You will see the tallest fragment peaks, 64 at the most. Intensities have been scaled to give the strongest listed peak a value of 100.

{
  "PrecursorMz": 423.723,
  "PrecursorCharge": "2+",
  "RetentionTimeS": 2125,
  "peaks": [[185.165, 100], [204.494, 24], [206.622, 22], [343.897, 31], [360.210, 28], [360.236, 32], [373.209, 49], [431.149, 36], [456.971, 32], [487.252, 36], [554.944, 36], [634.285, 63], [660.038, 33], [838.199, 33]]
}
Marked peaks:
- a2, 185.165
- y3, 373.209
- y4, 487.252
- y5, 634.285
Call: LVM[Oxidation]NPEK, probability 99%
Chemical formula: C36H63N9O12S | Theoretical neutral mass: 845.4317 Da | Explained intensity: 45% | Bond coverage: 3 of 6 | Measured neutral mass: 845.431 Da

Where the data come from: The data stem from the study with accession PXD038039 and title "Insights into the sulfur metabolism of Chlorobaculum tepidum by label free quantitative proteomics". This one is from Chlorobaculum tepidum TLS. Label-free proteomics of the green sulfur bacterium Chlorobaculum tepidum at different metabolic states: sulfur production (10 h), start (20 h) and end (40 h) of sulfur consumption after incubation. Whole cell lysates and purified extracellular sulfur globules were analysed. The sample: material: whole cell lysate; time: 40 hours post incubation. Digest: trypsin. Precursors were fragmented using HCD.